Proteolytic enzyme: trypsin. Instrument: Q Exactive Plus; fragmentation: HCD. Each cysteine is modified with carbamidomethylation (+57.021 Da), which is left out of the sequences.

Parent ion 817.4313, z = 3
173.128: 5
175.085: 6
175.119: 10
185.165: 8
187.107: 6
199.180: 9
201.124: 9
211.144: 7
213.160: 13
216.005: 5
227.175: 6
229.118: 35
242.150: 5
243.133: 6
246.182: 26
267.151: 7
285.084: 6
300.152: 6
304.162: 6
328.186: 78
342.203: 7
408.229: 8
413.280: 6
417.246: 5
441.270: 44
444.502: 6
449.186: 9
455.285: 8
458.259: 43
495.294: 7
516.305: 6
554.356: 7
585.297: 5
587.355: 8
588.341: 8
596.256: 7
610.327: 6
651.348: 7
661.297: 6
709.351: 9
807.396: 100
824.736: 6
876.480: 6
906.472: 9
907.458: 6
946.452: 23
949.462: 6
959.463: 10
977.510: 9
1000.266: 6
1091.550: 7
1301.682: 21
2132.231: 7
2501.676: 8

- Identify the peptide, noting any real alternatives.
  IDVLIFFWDPLNAVPHDPDVK, near certain, 99%

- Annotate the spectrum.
  807.396 -> y7, 328.186 -> b3, 441.270 -> b4, 458.259 -> y4, 229.118 -> b2, 246.182 -> y2, 1301.682 -> y12, 213.160 -> int VL, 199.180 -> int LI-CO, 906.472 -> y8, 977.510 -> y9, 201.124 -> a2, 185.165 -> int VL-CO, 408.229 -> int IFF, 1091.550 -> y10, 495.294 -> int PLNAV, 554.356 -> b5, 651.348 -> y12²⁺, 211.144 -> int PL, 661.297 -> int PHDPDV, 227.175 -> int LI